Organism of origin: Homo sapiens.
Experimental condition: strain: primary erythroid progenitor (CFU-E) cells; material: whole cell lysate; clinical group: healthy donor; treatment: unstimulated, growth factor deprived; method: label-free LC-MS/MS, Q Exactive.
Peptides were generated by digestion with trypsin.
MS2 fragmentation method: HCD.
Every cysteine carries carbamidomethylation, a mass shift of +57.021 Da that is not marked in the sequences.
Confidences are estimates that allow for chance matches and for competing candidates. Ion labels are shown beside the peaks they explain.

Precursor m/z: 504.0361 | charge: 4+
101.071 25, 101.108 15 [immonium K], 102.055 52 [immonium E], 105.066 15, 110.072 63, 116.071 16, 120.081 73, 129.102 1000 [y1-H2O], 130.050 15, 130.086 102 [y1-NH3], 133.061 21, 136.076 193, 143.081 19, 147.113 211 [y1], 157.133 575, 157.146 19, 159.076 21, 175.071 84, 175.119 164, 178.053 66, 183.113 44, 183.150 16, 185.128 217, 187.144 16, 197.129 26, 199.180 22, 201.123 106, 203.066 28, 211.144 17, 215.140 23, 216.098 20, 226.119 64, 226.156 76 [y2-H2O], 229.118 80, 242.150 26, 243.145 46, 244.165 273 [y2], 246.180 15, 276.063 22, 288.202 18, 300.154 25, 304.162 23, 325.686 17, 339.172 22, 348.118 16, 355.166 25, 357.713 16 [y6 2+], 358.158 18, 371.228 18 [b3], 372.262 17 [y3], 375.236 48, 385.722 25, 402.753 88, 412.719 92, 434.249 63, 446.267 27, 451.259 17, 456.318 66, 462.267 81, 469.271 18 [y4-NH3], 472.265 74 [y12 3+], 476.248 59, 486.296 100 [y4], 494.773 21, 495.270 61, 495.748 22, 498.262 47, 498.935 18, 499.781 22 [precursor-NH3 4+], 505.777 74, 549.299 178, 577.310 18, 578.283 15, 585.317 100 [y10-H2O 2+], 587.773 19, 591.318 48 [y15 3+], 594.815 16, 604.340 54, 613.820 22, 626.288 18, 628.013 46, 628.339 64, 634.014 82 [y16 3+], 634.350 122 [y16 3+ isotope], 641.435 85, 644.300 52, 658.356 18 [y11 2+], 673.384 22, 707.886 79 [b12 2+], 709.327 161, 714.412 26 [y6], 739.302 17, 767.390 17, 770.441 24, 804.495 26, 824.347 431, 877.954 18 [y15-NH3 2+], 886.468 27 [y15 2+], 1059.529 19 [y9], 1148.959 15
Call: IKEVEVKKDTEDINKPK
Conf.: 99%
Alternatives: -
Mods: none
Molecular formula: C88H153N23O30
Precursor error: -0.0 ppm
Explained intensity: 36%
Bond coverage: 12 of 16
Protein match: Nucleolar complex protein 3 homolog (NOC3L, Q8WTT2)
Protein positions: 429-445
Neutral mass: 2012.115 Da